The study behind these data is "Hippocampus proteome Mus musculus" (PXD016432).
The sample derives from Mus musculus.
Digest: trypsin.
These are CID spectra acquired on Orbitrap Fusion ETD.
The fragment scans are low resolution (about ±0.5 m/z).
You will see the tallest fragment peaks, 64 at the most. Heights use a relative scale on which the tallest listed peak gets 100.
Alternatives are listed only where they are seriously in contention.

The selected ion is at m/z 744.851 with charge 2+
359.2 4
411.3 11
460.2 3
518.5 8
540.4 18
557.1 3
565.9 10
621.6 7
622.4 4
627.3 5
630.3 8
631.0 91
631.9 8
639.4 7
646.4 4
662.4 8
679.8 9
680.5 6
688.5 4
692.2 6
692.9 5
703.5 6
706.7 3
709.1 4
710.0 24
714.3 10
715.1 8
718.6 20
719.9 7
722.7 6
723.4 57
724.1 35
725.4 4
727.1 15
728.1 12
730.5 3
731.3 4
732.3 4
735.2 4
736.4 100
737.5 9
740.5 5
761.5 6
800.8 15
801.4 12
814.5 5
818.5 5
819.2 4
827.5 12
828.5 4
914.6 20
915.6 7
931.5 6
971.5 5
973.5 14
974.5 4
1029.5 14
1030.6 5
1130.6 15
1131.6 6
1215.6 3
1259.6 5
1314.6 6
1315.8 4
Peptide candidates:
  [Carbamyl]-SVETDSSTVEHVR: fairly high
PTMs: carbamylation on the N-terminus
Molecular formula: C59H97N19O26
Calculated monoisotopic mass: 1487.6852 Da
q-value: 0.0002
Protein match: Cytoplasmic FMR1-interacting protein 2 (Cyfip2, Q5SQX6)
Protein positions: 1227-1239
Organism: Mus musculus
Residues the ladder does not order: none
Labelled peaks: b3 = 359.2; y3 = 411.3; b4 = 460.2; y4 = 540.4; y10^2 = 565.9; y11^2 = 630.3; y5 = 639.4; b6 = 662.4; y12^2 = 679.8; y6-NH3 = 723.4; b7-H2O = 731.3; y6 = 740.5; y7 = 827.5; y7 isotope = 828.5; y8 = 914.6; y8 isotope = 915.6; b9-H2O = 931.5; y9 = 1029.5; y9 isotope = 1030.6; y10 = 1130.6; y10 isotope = 1131.6; b11 = 1215.6; y11 = 1259.6; b12 = 1314.6; b12 isotope = 1315.8